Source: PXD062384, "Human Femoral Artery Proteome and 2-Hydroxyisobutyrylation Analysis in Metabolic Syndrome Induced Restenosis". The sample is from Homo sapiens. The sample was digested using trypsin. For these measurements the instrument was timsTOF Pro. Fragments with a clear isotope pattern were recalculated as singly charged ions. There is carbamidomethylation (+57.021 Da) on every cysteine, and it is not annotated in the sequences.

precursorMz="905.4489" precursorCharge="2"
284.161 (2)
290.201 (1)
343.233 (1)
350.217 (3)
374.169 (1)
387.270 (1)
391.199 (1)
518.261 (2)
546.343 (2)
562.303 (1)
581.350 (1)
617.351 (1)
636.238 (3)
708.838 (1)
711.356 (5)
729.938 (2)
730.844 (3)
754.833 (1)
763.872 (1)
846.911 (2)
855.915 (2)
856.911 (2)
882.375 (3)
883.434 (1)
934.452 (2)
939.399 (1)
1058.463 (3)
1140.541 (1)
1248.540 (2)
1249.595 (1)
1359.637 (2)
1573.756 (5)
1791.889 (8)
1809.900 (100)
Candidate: VHITLSTHECAGLSER
Confidence: 0.90
Elemental formula: C75H124N24O26S
Mass error: -0.4 ppm
Backbone bonds with an ion: 7 of 15
Order not fixed by the main ion series: L5-T7, H8-A11, G12-L13, S14-R16
Fragment assignments: 391.199 is y3; 1058.463 is y9; 1359.637 is y12; 730.844 is y13++; 1573.756 is y14; 855.915 is y15++; 350.217 is b3; 1249.595 is b11; 374.169 is y3-NH3; 846.911 is y15-H2O++; 546.343 is b5-H2O